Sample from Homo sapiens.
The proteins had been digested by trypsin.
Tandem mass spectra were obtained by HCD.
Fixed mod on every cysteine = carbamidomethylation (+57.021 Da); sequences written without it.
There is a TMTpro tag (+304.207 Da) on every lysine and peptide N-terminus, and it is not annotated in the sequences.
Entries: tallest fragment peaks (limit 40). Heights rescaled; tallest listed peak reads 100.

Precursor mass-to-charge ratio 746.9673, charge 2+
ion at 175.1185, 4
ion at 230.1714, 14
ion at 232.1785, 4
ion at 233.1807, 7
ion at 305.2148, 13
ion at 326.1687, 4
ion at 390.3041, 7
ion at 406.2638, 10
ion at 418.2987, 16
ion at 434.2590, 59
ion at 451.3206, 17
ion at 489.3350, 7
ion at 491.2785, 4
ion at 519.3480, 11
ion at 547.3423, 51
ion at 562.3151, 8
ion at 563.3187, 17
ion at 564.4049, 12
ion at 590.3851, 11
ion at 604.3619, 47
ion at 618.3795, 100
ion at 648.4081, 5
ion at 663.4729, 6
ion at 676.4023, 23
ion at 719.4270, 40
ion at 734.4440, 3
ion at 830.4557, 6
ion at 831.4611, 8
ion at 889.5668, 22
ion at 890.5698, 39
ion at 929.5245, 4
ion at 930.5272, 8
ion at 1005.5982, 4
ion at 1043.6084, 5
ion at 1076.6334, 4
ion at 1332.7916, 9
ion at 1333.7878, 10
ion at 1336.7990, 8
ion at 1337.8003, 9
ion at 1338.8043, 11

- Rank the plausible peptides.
  1. LADPEVLK | confident, 99%

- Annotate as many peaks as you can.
  305.2148: whole tag
326.1687: int(PEV)
390.3041: a(1)
418.2987: b(1)
451.3206: y(1)
489.3350: b(2)
564.4049: y(2)
604.3619: b(3)
663.4729: y(3)
830.4557: b(5)
889.5668: y(5)
929.5245: b(6)

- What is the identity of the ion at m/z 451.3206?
  That's y(1) at m/z 451.3206, in other words the last residue (K), charge 1+.